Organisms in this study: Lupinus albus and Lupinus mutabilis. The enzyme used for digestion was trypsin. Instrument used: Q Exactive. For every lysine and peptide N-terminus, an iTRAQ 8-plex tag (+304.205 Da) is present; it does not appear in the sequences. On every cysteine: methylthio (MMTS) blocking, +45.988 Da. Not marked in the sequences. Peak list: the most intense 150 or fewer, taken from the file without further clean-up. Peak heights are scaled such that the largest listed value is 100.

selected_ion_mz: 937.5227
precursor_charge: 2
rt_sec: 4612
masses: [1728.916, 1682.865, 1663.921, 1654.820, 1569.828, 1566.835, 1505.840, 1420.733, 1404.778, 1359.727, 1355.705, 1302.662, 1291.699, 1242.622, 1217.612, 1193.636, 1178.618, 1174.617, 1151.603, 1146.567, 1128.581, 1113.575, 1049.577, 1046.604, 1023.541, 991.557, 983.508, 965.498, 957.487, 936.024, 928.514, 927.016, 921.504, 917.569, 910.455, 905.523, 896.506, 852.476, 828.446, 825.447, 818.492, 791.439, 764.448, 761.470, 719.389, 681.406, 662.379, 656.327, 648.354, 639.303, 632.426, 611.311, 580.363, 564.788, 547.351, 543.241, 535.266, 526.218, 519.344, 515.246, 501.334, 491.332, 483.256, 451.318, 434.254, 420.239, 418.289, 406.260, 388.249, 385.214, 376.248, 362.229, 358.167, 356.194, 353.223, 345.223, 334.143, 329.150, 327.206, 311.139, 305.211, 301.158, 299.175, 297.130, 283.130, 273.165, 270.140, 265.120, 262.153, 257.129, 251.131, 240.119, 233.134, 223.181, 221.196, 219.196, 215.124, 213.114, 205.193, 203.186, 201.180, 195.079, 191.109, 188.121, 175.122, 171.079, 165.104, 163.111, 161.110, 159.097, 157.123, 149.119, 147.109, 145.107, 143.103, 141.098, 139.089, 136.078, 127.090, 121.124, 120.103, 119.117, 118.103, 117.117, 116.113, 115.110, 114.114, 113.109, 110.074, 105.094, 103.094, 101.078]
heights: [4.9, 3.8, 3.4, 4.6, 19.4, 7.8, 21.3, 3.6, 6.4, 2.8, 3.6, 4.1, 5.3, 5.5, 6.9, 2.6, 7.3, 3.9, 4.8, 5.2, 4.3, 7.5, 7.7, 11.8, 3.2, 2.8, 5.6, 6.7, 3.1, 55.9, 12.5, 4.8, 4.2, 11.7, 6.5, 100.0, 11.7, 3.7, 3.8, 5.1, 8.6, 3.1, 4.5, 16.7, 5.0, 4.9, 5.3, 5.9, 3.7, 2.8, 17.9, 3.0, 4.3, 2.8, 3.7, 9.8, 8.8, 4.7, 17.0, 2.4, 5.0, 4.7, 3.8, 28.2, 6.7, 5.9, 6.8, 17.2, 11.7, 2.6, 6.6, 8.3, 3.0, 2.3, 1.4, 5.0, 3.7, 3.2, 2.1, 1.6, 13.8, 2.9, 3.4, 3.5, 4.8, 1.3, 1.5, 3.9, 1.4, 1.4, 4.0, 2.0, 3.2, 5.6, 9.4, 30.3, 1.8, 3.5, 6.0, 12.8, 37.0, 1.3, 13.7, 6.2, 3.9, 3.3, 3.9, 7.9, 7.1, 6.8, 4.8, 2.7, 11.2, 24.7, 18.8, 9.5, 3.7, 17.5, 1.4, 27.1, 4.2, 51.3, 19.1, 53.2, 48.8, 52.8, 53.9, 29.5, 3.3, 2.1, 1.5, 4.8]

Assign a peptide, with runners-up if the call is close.
TLLEGVEM[Oxidation]TEK (confidence 99%)

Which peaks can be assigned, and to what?
reporter ion	113.11
reporter ion	114.11
reporter ion	115.11
reporter ion	116.11
reporter ion	117.12
reporter ion	118.10
reporter ion	119.12
reporter ion	120.10
cleaved tag	305.21
b(1)	406.26
y(1)	451.32
b(2)-H2O	501.33
b(2)	519.34
y(2)	580.36
b(3)	632.43
y(3)	681.41
b(4)	761.47
y(4)-CH4SO	764.45
b(5)	818.49
y(4)	828.45
p-CH4SO(2+)	905.52
b(6)	917.57
p-H2O(2+)	928.51
y(5)	957.49
b(7)	1046.60
y(7)-CH4SO	1049.58
y(7)	1113.58
y(8)-CH4SO	1178.62
b(8)	1193.64
y(8)	1242.62
y(9)-CH4SO	1291.70
y(9)	1355.71
b(10)-CH4SO	1359.73

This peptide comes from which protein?
GrpE protein homolog (Lalb_Chr04g0248181, A0A6A4QKQ3, Lupinus albus), residues 252 to 262; number of other genes with the same peptide: 1.

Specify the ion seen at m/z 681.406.
m/z 681.406 is labelled y(3), which refers to the last 3 residues (TEK), charge 1+.